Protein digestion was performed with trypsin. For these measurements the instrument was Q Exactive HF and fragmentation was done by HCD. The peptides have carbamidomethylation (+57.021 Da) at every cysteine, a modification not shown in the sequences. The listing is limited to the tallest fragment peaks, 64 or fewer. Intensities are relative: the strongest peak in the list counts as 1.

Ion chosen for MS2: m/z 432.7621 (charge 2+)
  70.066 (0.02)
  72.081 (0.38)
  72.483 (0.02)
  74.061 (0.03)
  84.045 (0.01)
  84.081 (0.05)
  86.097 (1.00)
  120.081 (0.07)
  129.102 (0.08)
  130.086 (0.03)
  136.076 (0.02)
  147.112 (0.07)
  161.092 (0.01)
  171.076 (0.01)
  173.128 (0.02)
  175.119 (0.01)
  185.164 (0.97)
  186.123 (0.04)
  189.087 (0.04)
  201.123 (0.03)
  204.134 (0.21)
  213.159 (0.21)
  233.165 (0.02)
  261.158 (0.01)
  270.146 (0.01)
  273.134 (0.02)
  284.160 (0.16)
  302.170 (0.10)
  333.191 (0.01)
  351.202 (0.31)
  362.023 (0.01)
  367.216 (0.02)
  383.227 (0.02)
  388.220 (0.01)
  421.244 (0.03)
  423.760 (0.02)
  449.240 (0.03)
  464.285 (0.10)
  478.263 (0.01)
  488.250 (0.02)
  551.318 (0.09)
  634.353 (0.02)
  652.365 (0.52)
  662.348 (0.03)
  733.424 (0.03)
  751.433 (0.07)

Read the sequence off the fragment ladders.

Since the precursor at m/z 432.7621 has charge 2+, its neutral mass is 863.510 Da.

The y series is read from the C-terminus and starts from water plus a proton (19.018):
y1 147.112: +128.094 = K
y2 204.134: +57.022 = G
y3 351.202: +147.068 = F
y4 464.285: +113.083 = L/I
y5 551.318: +87.033 = S
y6 652.365: +101.047 = T
y7 751.433: +99.068 = V
What is left from the last y ion to MH+: 113.08 = L/I

The matched peptide is LVTSLFGK, calculated mass 863.512 Da. The steps do not tell L from I, so the letters chosen there are not shown by the ladders.

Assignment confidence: 0.99
Annotated peaks:
mz,ion
147.112,y1
204.134,y2
351.202,y3
464.285,y4
551.318,y5
652.365,y6
751.433,y7
213.159,b2
129.102,y1-H2O
130.086,y1-NH3
186.123,y2-H2O
333.191,y3-H2O
634.353,y6-H2O
733.424,y7-H2O
367.216,y7-H2O++
383.227,b4-H2O
185.164,a2
423.760,precursor-H2O++
161.092,internal-TS-CO
171.076,internal-TS-H2O
173.128,internal-VT-CO
189.087,internal-TS
201.123,internal-VT
233.165,internal-LF-CO
261.158,internal-LF
284.160,internal-TSL-H2O
302.170,internal-TSL
449.240,internal-TSLF
72.081,imm(V)
74.061,imm(T)
84.081,imm(K-NH3)
86.097,imm(L/I)
120.081,imm(F)